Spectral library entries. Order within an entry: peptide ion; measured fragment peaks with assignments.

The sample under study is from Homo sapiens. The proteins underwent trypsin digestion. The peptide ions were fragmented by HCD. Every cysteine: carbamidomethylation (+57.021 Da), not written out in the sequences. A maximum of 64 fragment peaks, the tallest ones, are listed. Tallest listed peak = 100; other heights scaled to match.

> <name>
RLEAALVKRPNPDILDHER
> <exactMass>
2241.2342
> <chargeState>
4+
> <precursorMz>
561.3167
129.102 : 22; 130.065 : 7; 130.087 : 4; 136.076 : 4; 147.113 : 6; 159.092 : 22
175.119 : 13 <y1+>; 187.086 : 4; 212.104 : 4 <internal PN>; 213.087 : 7 <internal PD>; 221.114 : 5 <y3++>; 226.119 : 4
244.129 : 5; 258.146 : 5; 261.109 : 4; 276.156 : 4; 278.628 : 7 <y4++>; 300.156 : 3
304.162 : 9 <y2+>; 335.168 : 10 <y5++>; 366.202 : 5; 399.235 : 7 <b3+>; 441.220 : 46 <y3+>; 463.622 : 6
470.272 : 13 <b4+>; 487.616 : 38 <b13+++>; 495.228 : 4; 508.279 : 5; 513.316 : 5 <a5+>; 518.263 : 3
525.646 : 3; 536.270 : 16; 539.222 : 5 <y4-NH3+>; 541.309 : 32 <b5+>; 548.265 : 6; 556.247 : 41 <y4+>
557.311 : 8; 583.784 : 5; 616.371 : 5 <b11-NH3++>; 624.880 : 21 <b11++>; 626.398 : 6 <a6+>; 634.347 : 3
654.392 : 22 <b6+>; 662.355 : 4; 669.332 : 35 <y5+>; 679.317 : 5; 694.931 : 4; 708.382 : 7
722.406 : 14 <b13-NH3++>; 730.919 : 100 <b13++>; 732.405 : 6; 745.398 : 13 <y12++>; 747.854 : 4; 753.469 : 6 <b7+>
782.417 : 12 <y6+>; 787.462 : 11 <b14++>; 794.930 : 10 <y13++>; 807.450 : 5; 830.009 : 3; 851.977 : 5
881.564 : 4 <b8+>; 901.521 : 9 <b16++>; 994.495 : 4 <y8+>; 1869.125 : 3
Probability correct: 99%

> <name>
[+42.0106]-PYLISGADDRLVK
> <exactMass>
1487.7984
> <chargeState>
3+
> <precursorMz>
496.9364
110.070 : 5; 112.075 : 99 <a1+>; 120.080 : 100; 129.102 : 16 <y1-H2O+>; 130.086 : 17 <y1-NH3+>; 136.075 : 15 <imm(Y)>
147.112 : 32 <y1+>; 159.112 : 13; 162.091 : 5; 187.108 : 13; 187.189 : 3; 199.180 : 20 <internal LI-CO>
201.123 : 7 <internal IS>; 207.112 : 24; 217.096 : 5; 218.149 : 17; 227.174 : 7 <internal LI>; 229.133 : 14
235.107 : 16; 246.111 : 3; 246.180 : 5 <y2+>; 249.159 : 18 <internal YL-CO>; 257.129 : 6; 258.187 : 4 <y4++>
275.139 : 22 <a2+>; 277.154 : 19 <internal YL>; 284.188 : 4; 285.124 : 6 <b2-H2O+>; 303.134 : 28 <b2+>; 315.699 : 8 <y5++>
316.165 : 6; 392.334 : 4; 416.218 : 21 <b3+>; 461.414 : 3; 480.759 : 17 <y9++>; 481.944 : 7
534.332 : 27; 537.300 : 23 <y10++>; 577.848 : 40; 593.840 : 18 <y11++>; 627.380 : 19; 630.404 : 5
670.897 : 34; 675.373 : 17 <y12++>; 745.430 : 8; 814.417 : 5; 816.467 : 3; 850.533 : 3
873.474 : 13 <y8+>; 927.505 : 3; 937.572 : 6; 938.576 : 7; 943.516 : 3; 960.508 : 51 <y9+>
974.278 : 3; 994.633 : 5; 1039.306 : 3; 1067.686 : 7; 1073.586 : 21 <y10+>; 1074.629 : 6
1124.661 : 3; 1154.722 : 6; 1206.417 : 3; 1302.888 : 4
Probability correct: 90%

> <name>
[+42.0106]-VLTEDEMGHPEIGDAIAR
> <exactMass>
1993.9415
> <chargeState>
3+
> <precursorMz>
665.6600
110.072 : 36 <imm(H)>; 120.082 : 14; 129.103 : 26; 130.087 : 11; 136.077 : 27; 143.119 : 13 <internal IG-CO>
147.114 : 20; 171.114 : 12 <internal IG>; 175.120 : 20 <y1+>; 181.172 : 30; 185.166 : 18; 199.109 : 9 <internal PE-CO>
209.167 : 37; 213.161 : 11; 227.104 : 12 <internal PE>; 231.099 : 14 <internal TE>; 237.139 : 6; 237.161 : 25 <b2-H2O+>
242.151 : 8; 255.172 : 44 <b2+>; 272.173 : 8; 305.192 : 13; 310.178 : 11; 416.264 : 9
430.280 : 22 <y4+>; 471.262 : 22 <y9++>; 493.206 : 9; 513.736 : 11; 527.734 : 5 <b9++>; 602.331 : 21 <y6+>
609.380 : 43; 612.955 : 8; 653.982 : 5; 656.841 : 9; 671.384 : 5; 680.411 : 17
689.336 : 10 <y13-H2O++>; 698.346 : 8 <y13++>; 715.416 : 24 <y7+>; 755.857 : 9 <y14++>; 768.432 : 13; 770.427 : 11
772.303 : 12; 778.140 : 10; 800.296 : 16; 802.416 : 10; 809.452 : 11; 820.379 : 11 <y15++>
844.455 : 5 <y8+>; 862.382 : 9 <y16-NH3++>; 870.904 : 71 <y16++>; 883.378 : 14; 892.425 : 9; 910.504 : 9
913.000 : 10; 915.499 : 5; 917.402 : 11 <b8+>; 927.442 : 9 <y17++>; 941.514 : 100 <y9+>; 958.499 : 11
972.527 : 5; 1029.579 : 9; 1135.594 : 8 <y11+>; 1142.632 : 10
Probability correct: 99%